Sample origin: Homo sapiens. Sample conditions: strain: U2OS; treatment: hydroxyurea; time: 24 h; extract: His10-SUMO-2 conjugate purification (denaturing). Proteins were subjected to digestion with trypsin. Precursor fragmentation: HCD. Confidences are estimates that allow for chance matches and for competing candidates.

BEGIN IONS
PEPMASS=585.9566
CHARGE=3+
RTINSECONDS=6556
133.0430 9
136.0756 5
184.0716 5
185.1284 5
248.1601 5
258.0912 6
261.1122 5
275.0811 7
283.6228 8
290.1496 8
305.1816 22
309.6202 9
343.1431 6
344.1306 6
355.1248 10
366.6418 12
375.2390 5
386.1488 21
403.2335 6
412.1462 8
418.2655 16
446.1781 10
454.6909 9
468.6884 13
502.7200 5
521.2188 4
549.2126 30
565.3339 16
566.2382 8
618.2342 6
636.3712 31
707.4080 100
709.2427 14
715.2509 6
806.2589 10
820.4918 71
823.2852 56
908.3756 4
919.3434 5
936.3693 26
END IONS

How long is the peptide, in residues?
It has 15 residues.

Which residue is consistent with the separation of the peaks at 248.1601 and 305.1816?
Here the gap is 57.0215, a match for glycine (G) with its residue mass of 57.0215.

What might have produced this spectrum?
{"PC(cam)QYC(cam)NIIAAFIGTK": 0.99}

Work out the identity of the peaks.
133.0430 immonium C(cam); 136.0756 immonium Y; 185.1284 internal IA; 248.1601 y2; 258.0912 b2; 275.0811 internal C(cam)N; 290.1496 internal AAF; 305.1816 y3; 386.1488 b3; 403.2335 internal IAAF; 418.2655 y4; 521.2188 a4; 549.2126 b4; 565.3339 y5; 636.3712 y6; 707.4080 y7; 709.2427 b5; 806.2589 b6-NH3; 820.4918 y8; 823.2852 b6; 908.3756 a7; 919.3434 b7-NH3; 936.3693 b7

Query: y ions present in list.
y2, y3, y4, y5, y6, y7 and y8.

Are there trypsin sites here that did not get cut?
There are none.